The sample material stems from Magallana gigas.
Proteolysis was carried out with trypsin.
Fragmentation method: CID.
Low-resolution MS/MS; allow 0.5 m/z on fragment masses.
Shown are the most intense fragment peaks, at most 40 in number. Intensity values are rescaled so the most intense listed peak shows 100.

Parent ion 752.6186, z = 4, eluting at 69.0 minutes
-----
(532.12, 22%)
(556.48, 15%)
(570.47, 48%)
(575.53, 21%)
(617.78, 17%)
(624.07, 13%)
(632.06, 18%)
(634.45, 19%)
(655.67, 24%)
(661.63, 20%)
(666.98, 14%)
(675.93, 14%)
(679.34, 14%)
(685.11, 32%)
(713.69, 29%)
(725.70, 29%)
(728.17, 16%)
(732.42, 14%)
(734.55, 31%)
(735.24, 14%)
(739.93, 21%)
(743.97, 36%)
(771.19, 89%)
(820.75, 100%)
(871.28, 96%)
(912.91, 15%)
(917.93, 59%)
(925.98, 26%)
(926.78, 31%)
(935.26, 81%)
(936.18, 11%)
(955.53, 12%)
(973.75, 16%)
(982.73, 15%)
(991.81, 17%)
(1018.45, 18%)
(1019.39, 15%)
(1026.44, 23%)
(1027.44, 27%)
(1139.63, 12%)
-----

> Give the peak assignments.
  632.06 y10(2+)
  771.19 y12(2+)
  871.28 y14(2+)
  935.26 y15(2+)
  991.81 y16(2+)
  661.63 y16(3+)
  1027.44 y17(2+)
  955.53 b8
  1026.44 b9
  1139.63 b10
  570.47 b10(2+)
  634.45 b11(2+)
  734.55 b13(2+)
  973.75 b17(2+)
  675.93 b12-H2O(2+)
  685.11 b12(2+) or y17(3+)
  820.75 y13(2+) or b21(3+)

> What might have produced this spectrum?
SNQLHM[+15.9949]DIALQTVDYLSNERDYIPR
Chance of being right: 99%

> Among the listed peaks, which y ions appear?
y10, y12, y14, y15, y16 and y17.

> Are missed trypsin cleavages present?
missed=1; after R20.